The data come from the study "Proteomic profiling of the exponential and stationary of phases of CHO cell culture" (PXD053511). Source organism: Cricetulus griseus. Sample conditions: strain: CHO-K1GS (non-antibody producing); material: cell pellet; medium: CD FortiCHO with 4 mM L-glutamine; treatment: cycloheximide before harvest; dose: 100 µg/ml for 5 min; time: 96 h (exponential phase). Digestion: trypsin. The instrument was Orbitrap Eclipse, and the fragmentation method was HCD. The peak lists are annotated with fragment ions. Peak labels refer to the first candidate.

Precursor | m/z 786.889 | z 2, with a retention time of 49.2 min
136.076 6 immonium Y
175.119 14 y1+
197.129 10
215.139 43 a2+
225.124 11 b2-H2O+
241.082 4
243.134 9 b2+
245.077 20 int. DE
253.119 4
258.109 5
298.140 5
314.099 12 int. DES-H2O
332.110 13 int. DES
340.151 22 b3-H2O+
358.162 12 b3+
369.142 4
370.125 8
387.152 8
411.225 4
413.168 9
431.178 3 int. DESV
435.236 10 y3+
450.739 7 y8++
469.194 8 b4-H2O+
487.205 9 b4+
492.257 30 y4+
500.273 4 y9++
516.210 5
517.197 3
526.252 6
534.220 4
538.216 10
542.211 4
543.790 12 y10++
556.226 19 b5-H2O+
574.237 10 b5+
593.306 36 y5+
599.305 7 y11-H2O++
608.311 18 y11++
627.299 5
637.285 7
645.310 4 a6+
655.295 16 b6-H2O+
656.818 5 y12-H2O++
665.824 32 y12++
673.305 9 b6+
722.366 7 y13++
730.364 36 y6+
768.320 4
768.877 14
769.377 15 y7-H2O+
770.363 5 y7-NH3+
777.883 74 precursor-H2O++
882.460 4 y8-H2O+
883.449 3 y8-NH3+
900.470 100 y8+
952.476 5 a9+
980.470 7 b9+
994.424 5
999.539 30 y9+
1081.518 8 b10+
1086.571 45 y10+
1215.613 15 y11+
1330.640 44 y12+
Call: EIDESVLGHTGPYR
Match confidence: high, 99%
Modifications: none; Formula: C68H105N19O24; Intensity explained: 86%; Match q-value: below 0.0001